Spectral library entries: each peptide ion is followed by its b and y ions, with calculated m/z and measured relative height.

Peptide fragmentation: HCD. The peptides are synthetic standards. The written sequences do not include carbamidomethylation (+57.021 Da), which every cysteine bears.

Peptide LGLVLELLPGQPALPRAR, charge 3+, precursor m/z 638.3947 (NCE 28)
171.11 [3] [b2]
175.12 [1] [y1]
284.20 [29] [b3]
383.27 [17] [b4]
390.75 [3] [y7++]
483.29 [2] [y9++]
496.35 [5] [b5]
499.31 [1] [y4]
531.81 [94] [y10++]
588.35 [40] [y11++]
625.39 [8] [b6]
644.90 [48] [y12++]
709.42 [73] [y13++]
738.48 [8] [b7]
765.96 [100] [y14++]
780.48 [3] [y7]
815.49 [23] [y15++]
851.56 [2] [b8]
872.04 [2] [y16++]
900.55 [6] [y17++]
1062.62 [2] [y10]

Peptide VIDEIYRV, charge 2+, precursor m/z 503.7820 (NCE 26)
118.09 [2] [y1]
213.16 [21] [b2]
274.19 [1] [y2]
328.19 [4] [b3]
437.25 [8] [y3]
454.25 [2] [y7++]
457.23 [3] [b4]
550.33 [8] [y4]
679.38 [12] [y5]
794.40 [100] [y6]
889.48 [2] [b7]
907.49 [8] [y7]

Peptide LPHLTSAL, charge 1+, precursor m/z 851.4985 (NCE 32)
203.14 [3] [y2]
211.14 [8] [b2]
348.20 [100] [b3]
391.22 [3] [y4]
461.29 [47] [b4]
504.30 [4] [y5]
562.33 [23] [b5]
641.36 [70] [y6]
649.37 [8] [b6]
720.40 [24] [b7]
738.41 [30] [y7]

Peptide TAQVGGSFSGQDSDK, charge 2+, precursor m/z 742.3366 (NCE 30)
147.11 [2] [y1]
173.09 [15] [b2]
262.14 [2] [y2]
301.15 [52] [b3]
349.17 [5] [y3]
400.22 [12] [b4]
457.24 [2] [b5]
464.20 [7] [y4]
592.26 [4] [y5]
649.28 [13] [y6]
656.29 [4] [y13++]
736.31 [21] [y7]
883.38 [14] [y8]
970.41 [9] [y9]
1027.43 [22] [y10]
1084.45 [100] [y11]
1183.52 [39] [y12]
1311.58 [2] [y13]

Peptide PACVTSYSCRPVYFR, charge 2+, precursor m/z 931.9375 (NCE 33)
169.10 [28] [b2]
175.12 [73] [y1]
322.19 [18] [y2]
329.13 [100] [b3]
428.20 [30] [b4]
485.25 [13] [y3]
529.24 [15] [b5]
667.82 [11] [y10++]
681.37 [67] [y5]
718.34 [14] [y11++]
767.88 [23] [y12++]
771.35 [7] [b13++]
847.89 [22] [y13++]
883.41 [18] [y14++]
1182.50 [22] [b10]
1541.69 [9] [b13]
1688.76 [28] [b14]

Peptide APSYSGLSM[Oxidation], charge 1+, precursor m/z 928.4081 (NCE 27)
166.05 [13] [y1]
169.10 [11] [b2]
253.09 [67] [y2]
256.13 [13] [b3]
366.17 [13] [y3]
419.19 [19] [b4]
423.19 [20] [y4]
506.22 [39] [b5]
510.22 [55] [y5]
563.25 [29] [b6]
673.29 [30] [y6]
676.33 [100] [b7]
760.32 [13] [y7]
763.36 [44] [b8]
857.37 [34] [y8]

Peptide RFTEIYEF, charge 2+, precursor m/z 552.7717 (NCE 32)
166.09 [85] [y1]
295.13 [4] [y2]
405.22 [2] [b3]
458.19 [1] [y3]
534.27 [58] [b4]
647.35 [100] [b5]
810.41 [72] [b6]
939.46 [69] [b7]

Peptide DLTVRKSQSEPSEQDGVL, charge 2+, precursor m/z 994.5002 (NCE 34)
229.12 [20] [b2]
231.17 [5] [y2]
330.17 [17] [b3]
531.28 [6] [y5]
572.80 [7] [b10++]
585.34 [20] [b5]
621.33 [10] [b11++]
664.84 [7] [b12++]
713.43 [14] [b6]
729.37 [11] [b13++]
793.39 [19] [b14++]
800.46 [11] [b7]
844.40 [22] [y8]
850.91 [30] [b15++]
879.42 [25] [b16++]
928.52 [24] [b8]
928.95 [7] [b17++]
1015.55 [10] [b9]
1144.60 [100] [b10]
1328.68 [4] [b12]
1457.72 [7] [b13]

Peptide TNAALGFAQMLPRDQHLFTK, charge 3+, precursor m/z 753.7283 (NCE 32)
147.11 [9] [y1]
216.10 [73] [b2]
248.16 [11] [y2]
287.14 [65] [b3]
358.17 [27] [b4]
395.23 [23] [y3]
471.26 [6] [b5]
508.31 [9] [y4]
571.31 [5] [y9++]
645.37 [5] [y5]
693.37 [2] [y11++]
757.40 [8] [y12++]
773.43 [6] [y6]
792.92 [18] [y13++]
866.45 [18] [y14++]
888.46 [6] [y7]
894.96 [100] [y15++]
951.51 [57] [y16++]
987.02 [36] [y17++]
1022.54 [36] [y18++]
1141.61 [14] [y9]
1254.70 [5] [y10]
1385.74 [3] [y11]